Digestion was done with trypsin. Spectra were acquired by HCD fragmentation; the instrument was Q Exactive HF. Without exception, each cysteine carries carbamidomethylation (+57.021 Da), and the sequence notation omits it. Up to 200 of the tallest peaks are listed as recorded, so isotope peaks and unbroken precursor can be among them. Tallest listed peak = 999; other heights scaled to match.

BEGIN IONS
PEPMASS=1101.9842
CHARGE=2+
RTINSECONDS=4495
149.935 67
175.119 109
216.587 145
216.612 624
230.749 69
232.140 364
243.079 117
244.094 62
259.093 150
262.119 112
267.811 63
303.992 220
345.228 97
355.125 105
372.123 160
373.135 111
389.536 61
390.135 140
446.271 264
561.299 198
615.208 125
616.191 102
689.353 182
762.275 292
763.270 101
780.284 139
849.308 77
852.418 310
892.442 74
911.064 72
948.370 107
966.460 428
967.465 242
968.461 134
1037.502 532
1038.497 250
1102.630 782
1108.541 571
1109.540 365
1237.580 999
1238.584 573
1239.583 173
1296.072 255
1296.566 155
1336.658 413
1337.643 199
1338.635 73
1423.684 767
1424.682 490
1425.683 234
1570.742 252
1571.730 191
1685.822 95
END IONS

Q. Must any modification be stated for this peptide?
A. Negative.

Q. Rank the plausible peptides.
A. EMEENFSVEAANYQDTIGR, 99%

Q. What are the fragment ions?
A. 1237.580 -> y11; 1423.684 -> y13; 1238.584 -> y11 iso1; 1108.541 -> y10; 1037.502 -> y9; 1424.682 -> y13 iso1; 966.460 -> y8; 1336.658 -> y12; 1109.540 -> y10 iso1; 232.140 -> y2; 852.418 -> y7; 762.275 -> b6-H2O; 446.271 -> y4; 1570.742 -> y14; 1038.497 -> y9 iso1; 967.465 -> y8 iso1; 1425.683 -> y13 iso2; 561.299 -> y5; 689.353 -> y6; 1239.583 -> y11 iso2; 372.123 -> b3-H2O; 259.093 -> internal-EE; 390.135 -> b3; 780.284 -> b6; 968.461 -> y8 iso2; 615.208 -> b5-H2O; 243.079 -> b2-H2O; 262.119 -> internal-NF; 373.135 -> internal-EEN; 175.119 -> y1; 948.370 -> b8-H2O; 355.125 -> internal-EEN-H2O; 616.191 -> b5-NH3; 345.228 -> y3; 849.308 -> b7-H2O; 244.094 -> internal-EN

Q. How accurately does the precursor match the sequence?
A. The expected m/z is 1101.9840, making the error +0.1 ppm.

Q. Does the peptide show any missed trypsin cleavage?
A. Count: 0.

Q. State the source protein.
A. Vimentin (VIM, P48616), residues 346 to 364.

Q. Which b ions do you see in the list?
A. b3 and b6.